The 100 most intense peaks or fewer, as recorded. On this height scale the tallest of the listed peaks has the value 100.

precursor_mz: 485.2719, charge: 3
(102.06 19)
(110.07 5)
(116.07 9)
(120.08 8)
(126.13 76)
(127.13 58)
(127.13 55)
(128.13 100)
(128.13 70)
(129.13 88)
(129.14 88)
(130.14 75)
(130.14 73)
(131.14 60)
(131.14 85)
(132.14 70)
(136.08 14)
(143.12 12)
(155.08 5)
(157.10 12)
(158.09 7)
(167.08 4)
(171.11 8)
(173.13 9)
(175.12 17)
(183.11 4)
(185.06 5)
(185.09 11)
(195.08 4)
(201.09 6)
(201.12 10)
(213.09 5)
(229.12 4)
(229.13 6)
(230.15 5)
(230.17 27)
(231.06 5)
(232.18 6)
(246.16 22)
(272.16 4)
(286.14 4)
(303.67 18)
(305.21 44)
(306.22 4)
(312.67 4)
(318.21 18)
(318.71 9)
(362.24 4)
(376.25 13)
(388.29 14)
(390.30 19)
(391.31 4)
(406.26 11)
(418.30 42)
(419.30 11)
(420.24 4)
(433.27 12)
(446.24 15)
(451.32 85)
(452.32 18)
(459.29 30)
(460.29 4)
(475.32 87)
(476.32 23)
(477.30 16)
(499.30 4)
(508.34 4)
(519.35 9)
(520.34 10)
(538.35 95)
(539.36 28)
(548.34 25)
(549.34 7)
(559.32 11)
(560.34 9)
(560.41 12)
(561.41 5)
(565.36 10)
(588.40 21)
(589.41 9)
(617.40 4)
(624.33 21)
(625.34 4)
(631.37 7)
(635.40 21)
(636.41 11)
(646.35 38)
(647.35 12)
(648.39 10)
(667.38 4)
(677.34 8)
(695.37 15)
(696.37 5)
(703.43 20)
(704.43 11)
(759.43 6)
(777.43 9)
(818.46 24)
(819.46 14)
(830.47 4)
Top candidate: [+304.2071]-ATM[+15.9949]ALSLAEAR
Conf.: 99%
Mods: a TMTpro tag on the N-terminus and oxidation on M3; Molecular formula: C55[13C]7H109N15[15N]2O20S; Precursor error: +0.5 ppm; Cleavages seen: 9 of 10; Neutral mass: 1452.794 Da
Assigned peaks:
m/z 175.12: y1
m/z 246.16: y2
m/z 446.24: y4
m/z 559.32: y5
m/z 646.35: y6
m/z 759.43: y7
m/z 830.47: y8
m/z 376.25: b1
m/z 477.30: b2
m/z 624.33: b3
m/z 695.37: b4
m/z 158.09: y1-17
m/z 229.13: y2-17
m/z 459.29: b2-18
m/z 560.34: b3-64
m/z 631.37: b4-64
m/z 667.38: a4
m/z 102.06: imm. E
m/z 305.21: intact tag
m/z 126.13: tag reporter
m/z 127.13: tag reporter
m/z 127.13: tag reporter
m/z 128.13: tag reporter
m/z 128.13: tag reporter
m/z 129.13: tag reporter
m/z 129.14: tag reporter
m/z 130.14: tag reporter
m/z 130.14: tag reporter
m/z 131.14: tag reporter
m/z 131.14: tag reporter
m/z 132.14: tag reporter
m/z 306.22: intact tag iso1
m/z 460.29: b2-18 iso1
m/z 625.34: b3 iso1
m/z 647.35: y6 iso1
m/z 696.37: b4 iso1
Probable co-eluting peptide: [+304.2071]-LGLDDPSK[+304.2071], charge 3, m/z 484.96; its peaks: y1 451.32, b2 475.32, y2 538.35, b3 588.40, y3 635.40, b4 703.43, b5 818.46

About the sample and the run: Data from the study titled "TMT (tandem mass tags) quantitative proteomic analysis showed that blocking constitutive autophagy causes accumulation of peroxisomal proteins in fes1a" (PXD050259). Taxon: Arabidopsis thaliana. Sample details: material: seedlings; medium: MS solid medium. Digestion of the proteins employed trypsin. The mass spectrometer used was Q Exactive HF, with HCD as the fragmentation method.